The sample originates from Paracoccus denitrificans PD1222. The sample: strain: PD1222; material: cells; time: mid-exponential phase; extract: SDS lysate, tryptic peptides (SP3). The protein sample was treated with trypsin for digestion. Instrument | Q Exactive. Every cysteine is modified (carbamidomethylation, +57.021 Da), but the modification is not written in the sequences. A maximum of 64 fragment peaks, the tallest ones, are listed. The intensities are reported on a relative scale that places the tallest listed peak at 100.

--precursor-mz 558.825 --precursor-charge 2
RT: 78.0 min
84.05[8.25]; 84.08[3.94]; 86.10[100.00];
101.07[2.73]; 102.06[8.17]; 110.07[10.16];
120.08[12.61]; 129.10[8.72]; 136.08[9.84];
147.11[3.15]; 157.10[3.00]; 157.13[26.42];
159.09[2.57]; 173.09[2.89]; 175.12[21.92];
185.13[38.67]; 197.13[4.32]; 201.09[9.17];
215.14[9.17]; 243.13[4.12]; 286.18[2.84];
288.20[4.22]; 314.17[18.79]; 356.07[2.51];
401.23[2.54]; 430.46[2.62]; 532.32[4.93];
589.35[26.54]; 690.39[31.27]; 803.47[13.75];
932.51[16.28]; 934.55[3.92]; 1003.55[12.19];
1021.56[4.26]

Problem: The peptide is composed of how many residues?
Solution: The peptide has 10 residues.

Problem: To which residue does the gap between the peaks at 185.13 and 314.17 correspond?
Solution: Subtraction gives 129.04, which matches the residue mass of glutamate (E) (129.04).

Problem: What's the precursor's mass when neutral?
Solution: Neutral mass: 1115.635 Da; formula: (m/z − 1.00728) × 2.

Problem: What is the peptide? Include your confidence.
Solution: IAELTGPFLR
Confidence in the match: very strong

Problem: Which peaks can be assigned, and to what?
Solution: {"Imm-L/I": 86.10, "b2": 185.13, "y6": 690.39, "y5": 589.35, "a2": 157.13, "y1": 175.12, "b3": 314.17, "y8": 932.51, "y7": 803.47, "Imm-F": 120.08, "y9": 1003.55, "internal AE": 201.09, "internal LT": 215.14, "Imm-E-H2O": 84.05, "Imm-E": 102.06, "y4": 532.32, "internal LT-H2O": 197.13, "y2": 288.20, "internal EL": 243.13, "internal AE-CO": 173.09, "a3": 286.18}